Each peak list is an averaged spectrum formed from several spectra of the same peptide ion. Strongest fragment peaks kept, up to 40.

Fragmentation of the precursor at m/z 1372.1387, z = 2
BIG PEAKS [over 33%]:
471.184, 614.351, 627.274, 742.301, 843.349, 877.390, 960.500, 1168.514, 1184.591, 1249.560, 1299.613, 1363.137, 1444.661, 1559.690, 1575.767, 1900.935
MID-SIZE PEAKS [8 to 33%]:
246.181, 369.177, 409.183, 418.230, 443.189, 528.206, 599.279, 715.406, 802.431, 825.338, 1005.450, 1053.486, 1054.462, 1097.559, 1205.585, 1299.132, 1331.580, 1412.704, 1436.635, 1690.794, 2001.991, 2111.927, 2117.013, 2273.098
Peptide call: MAMHGVDTPIDYLN[Deamidated]SHGTSTPVGDVK 99%
Chemical formula: C117H183N31O41S2 | Calculated mass: 2742.2629 Da | Explained intensity: 91% | Backbone bonds with an ion: 17 of 25 | Protein's organism: Escherichia coli
Peak assignments:
- 246.181: y2
- 369.177: internal-PVGD
- 409.183: internal-HGVD
- 418.230: y4
- 443.189: a4
- 471.184: b4
- 528.206: b5
- 599.279: a6
- 614.351: y6
- 627.274: b6
- 742.301: b7
- 802.431: y8
- 825.338: b8-H2O
- 843.349: b8
- 960.500: y10
- 1053.486: b10
- 1097.559: y11
- 1168.514: b11
- 1184.591: y12
- 1205.585: y23(2+)
- 1249.560: b24(2+)
- 1299.613: y13
- 1331.580: b12
- 1363.137: precursor-H2O(2+)
- 1412.704: y14
- 1444.661: b13
- 1559.690: b14
- 1575.767: y15
- 1690.794: y16
- 1900.935: y18
- 2001.991: y19
- 2111.927: b20-H2O
- 2117.013: y20
- 2273.098: y22

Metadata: Sample species: Escherichia coli. Spectra were acquired by HCD fragmentation.